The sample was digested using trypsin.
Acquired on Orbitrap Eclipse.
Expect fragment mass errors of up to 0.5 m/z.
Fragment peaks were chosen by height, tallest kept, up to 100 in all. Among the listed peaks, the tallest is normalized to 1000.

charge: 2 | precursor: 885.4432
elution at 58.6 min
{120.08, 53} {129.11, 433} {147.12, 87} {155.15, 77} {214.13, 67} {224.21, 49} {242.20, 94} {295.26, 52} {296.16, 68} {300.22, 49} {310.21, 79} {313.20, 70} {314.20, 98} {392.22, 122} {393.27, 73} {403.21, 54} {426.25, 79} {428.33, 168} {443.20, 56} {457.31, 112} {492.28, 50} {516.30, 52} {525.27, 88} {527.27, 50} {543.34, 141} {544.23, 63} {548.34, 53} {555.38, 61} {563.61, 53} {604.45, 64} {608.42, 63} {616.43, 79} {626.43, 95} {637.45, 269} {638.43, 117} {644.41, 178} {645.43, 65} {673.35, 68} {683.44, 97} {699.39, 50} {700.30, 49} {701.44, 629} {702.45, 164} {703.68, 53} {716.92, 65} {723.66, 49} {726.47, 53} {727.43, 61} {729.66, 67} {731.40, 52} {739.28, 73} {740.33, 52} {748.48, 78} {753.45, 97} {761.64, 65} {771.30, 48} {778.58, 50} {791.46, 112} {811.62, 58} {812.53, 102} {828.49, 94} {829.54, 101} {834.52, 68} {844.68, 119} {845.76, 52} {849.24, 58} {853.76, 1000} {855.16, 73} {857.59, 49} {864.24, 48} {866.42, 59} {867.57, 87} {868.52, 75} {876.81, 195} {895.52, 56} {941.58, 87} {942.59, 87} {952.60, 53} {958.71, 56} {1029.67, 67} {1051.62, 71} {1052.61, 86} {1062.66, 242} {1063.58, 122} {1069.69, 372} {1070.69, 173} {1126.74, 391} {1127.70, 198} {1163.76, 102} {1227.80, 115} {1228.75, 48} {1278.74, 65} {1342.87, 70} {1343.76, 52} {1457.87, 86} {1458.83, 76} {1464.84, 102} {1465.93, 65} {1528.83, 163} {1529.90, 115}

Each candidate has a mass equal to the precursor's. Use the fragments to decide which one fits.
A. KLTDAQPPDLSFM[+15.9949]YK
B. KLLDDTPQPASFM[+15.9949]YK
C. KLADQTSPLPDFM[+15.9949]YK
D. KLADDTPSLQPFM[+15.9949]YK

D

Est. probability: 99%
Fragment ions:
| m/z | ion |
|---|---|
| 147.12 | y1 +K |
| 310.21 | y2 +Y |
| 457.31 | y3 +M[+15.9949] |
| 604.45 | y4 +F |
| 701.44 | y5 +P |
| 829.54 | y6 +Q |
| 942.59 | y7 +L |
| 1029.67 | y8 +S |
| 1126.74 | y9 +P |
| 1227.80 | y10 +T |
| 1342.87 | y11 +D |
| 1457.87 | y12 +D |
| 1528.83 | y13 +A |
| 242.20 | b2 +KL |
| 313.20 | b3 +A |
| 428.33 | b4 +D |
| 543.34 | b5 +D |
| 644.41 | b6 +T |
| 828.49 | b8 +PS |
| 941.58 | b9 +L |
| 1069.69 | b10 +Q |
| 129.11 | y1-H2O |
| 683.44 | y5-H2O |
| 224.21 | b2-H2O |
| 295.26 | b3-H2O |
| 525.27 | b5-H2O |
| 626.43 | b6-H2O |
| 1051.62 | b10-H2O |
| 1052.61 | b10-NH3 |
| 616.43 | a6 |
| 876.81 | prec-H2O++ |
| 120.08 | imm F |
| 544.23 | b5 M+1 |
| 645.43 | b6 M+1 |
| 702.45 | y5 M+1 |
| 1070.69 | b10 M+1 |
| 1127.70 | y9 M+1 |
| 1228.75 | y10 M+1 |
| 1343.76 | y11 M+1 |
| 1458.83 | y12 M+1 |
| 1529.90 | y13 M+1 |